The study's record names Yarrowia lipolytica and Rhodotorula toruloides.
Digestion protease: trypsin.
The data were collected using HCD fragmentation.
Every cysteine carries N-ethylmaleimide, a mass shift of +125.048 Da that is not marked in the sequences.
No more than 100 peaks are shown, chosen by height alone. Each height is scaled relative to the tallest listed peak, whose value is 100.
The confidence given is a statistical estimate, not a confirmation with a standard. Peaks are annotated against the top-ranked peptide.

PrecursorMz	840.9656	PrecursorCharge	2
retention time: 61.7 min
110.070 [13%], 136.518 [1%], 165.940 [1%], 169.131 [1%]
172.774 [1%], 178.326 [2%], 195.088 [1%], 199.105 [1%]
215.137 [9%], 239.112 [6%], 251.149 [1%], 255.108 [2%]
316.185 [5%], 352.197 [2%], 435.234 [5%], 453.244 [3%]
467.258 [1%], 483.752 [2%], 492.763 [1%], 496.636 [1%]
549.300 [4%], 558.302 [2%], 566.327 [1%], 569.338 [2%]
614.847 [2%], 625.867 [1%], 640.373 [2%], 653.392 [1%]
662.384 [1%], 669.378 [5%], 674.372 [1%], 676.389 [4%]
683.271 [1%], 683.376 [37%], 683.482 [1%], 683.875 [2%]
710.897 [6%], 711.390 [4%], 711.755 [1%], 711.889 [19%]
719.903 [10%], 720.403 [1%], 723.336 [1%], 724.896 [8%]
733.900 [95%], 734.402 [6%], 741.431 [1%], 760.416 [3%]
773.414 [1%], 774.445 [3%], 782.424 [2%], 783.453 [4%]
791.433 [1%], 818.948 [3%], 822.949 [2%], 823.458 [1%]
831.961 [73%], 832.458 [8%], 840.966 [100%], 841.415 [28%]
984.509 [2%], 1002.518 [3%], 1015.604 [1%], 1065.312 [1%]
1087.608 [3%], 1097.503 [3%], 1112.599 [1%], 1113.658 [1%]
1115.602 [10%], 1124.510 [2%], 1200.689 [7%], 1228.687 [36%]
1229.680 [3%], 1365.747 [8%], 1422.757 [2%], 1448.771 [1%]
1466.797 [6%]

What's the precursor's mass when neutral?
First m/z − 1.00728, then × 2: 1679.917 Da.

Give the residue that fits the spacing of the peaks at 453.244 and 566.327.
The interval measures 113.083 and matches leucine or isoleucine (L/I), residue mass 113.084.

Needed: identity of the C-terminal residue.
That is valine (V).

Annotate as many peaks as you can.
215.137 [y2 +PV], 316.185 [y3 +T], 453.244 [y4 +H], 566.327 [y5 +L], 1112.599 [y11], 783.453 [y15^2+], 569.338 [b5], 640.373 [b6 +A], 741.431 [b7 +T], 1002.518 [b10 +SSS], 1115.602 [b11 +L], 558.302 [b11^2+], 1228.687 [b12 +L], 614.847 [b12^2+], 1365.747 [b13 +H], 683.376 [b13^2+], 1466.797 [b14 +T], 733.900 [b14^2+], 782.424 [b15^2+ +P], 435.234 [y4-18], 774.445 [y15-18^2+], 255.108 [b2-17], 984.509 [b10-18], 492.763 [b10-18^2+], 549.300 [b11-18^2+], 674.372 [b13-18^2+], 1448.771 [b14-18], 724.896 [b14-18^2+], 773.414 [b15-18^2+], 1087.608 [a11], 1200.689 [a12], 831.961 [p-18^2+], 840.966 [p^2+], 199.105 [int TP], 239.112 [int HT], 251.149 [int LH], 352.197 [int LHT], 110.070 [imm H], 683.875 [b13^2+ 13C], 734.402 [b14^2+ 13C], 832.458 [p-18^2+ 13C], 1229.680 [b12 13C]

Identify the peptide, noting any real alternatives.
{"DRVVVATSSSLLHTPV": "99%"}

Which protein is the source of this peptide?
5-methyltetrahydropteroyltriglutamate--homocysteine S-methyltransferase (YALI1_E15659g, A0A1H6PTJ1, Yarrowia lipolytica), residues 320 to 335; it is shared, with other genes numbering 5.

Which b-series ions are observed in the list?
b5, b6, b7, b10, b11, b12, b13, b14 and b15.